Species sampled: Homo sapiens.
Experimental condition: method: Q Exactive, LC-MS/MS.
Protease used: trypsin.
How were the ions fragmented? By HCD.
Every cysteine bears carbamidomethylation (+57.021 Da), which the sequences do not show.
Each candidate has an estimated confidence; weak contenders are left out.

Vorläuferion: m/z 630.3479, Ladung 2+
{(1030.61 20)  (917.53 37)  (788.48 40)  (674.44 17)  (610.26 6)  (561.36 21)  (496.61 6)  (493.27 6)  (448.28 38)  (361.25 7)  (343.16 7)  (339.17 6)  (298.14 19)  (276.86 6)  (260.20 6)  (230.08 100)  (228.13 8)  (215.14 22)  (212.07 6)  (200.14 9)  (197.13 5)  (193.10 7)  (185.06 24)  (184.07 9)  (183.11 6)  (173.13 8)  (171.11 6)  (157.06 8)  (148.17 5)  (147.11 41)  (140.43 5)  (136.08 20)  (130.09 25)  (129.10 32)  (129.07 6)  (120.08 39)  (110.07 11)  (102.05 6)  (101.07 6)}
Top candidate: N(deam)NIENLISTLK
Posterior probability: 0.50
Alternatives: NN(deam)IENLISTLK (confidence 0.45)
Too few site-determining ions to place the modification firmly.
Source protein: Dystonin (DST, Q03001)
Species: Homo sapiens
Fragment assignments for the leading candidate:
102.05 immonium E
129.10 y1-H2O
130.09 y1-NH3
147.11 y1
197.13 internal TL-H2O
200.14 internal NI-CO
212.07 b2-H2O
215.14 internal TL
228.13 internal NI
230.08 b2
260.20 y2
343.16 b3
361.25 y3
448.28 y4
561.36 y5
674.44 y6
788.48 y7
917.53 y8
1030.61 y9